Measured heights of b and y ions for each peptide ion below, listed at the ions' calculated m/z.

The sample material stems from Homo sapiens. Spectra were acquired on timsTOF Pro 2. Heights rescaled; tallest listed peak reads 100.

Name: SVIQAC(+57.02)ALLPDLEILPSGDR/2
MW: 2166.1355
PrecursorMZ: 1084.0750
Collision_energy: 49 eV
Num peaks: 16
300.192 41 b3
428.250 50 b4
434.199 38 y4
499.287 35 b5
531.252 100 y5
644.336 22 y6
659.318 33 b6
730.355 67 b7
757.420 38 y7
843.439 53 b8
886.463 34 y8
956.523 68 b9
999.547 35 y9
1114.574 21 y10
1211.627 70 y11
1324.711 33 y12

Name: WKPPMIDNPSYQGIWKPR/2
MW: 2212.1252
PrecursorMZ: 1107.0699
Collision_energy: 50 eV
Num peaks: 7
586.346 81 y4
699.430 61 y5
753.412 81 b6
756.452 100 y6
868.439 17 b7
1134.605 32 y9
1231.658 65 y10

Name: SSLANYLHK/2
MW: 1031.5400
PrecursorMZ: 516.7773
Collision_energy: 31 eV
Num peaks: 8
284.172 56 y2
288.155 70 b3
397.256 68 y3
560.319 63 y4
674.362 100 y5
745.399 56 y6
858.483 57 y7
945.515 57 y8

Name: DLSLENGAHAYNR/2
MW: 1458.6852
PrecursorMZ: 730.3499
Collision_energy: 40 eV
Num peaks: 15
229.118 44 b2
316.150 61 b3
452.225 62 y3
523.262 45 y4
558.277 11 b5
660.321 44 y5
729.341 45 b7
731.358 68 y6
788.380 92 y7
902.423 43 y8
937.437 22 b9
1008.474 41 b10
1031.465 100 y9
1144.549 39 y10
1231.581 35 y11

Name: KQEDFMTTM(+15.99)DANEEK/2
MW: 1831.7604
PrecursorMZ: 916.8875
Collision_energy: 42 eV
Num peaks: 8
501.230 58 b4
519.241 69 y4
590.278 100 y5
648.299 51 b5
779.339 60 b6
981.435 69 b8
1054.436 7 y9
1557.620 64 b13

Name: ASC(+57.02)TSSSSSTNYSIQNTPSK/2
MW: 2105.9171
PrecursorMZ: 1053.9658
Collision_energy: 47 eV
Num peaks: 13
319.107 53 b3
331.198 64 y3
420.155 47 b4
432.245 37 y4
546.288 35 y5
674.347 39 y6
787.431 100 y7
874.463 53 y8
956.363 45 b10
1037.526 14 y9
1151.569 43 y10
1233.469 28 b12
1252.617 35 y11

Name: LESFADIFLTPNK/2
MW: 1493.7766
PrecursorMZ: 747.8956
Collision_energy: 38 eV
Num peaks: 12
330.166 100 b3
358.208 92 y3
459.256 68 y4
477.234 20 b4
548.271 69 b5
572.340 64 y5
663.298 52 b6
719.409 33 y6
832.493 88 y7
947.520 69 y8
1018.557 40 y9
1252.657 35 y11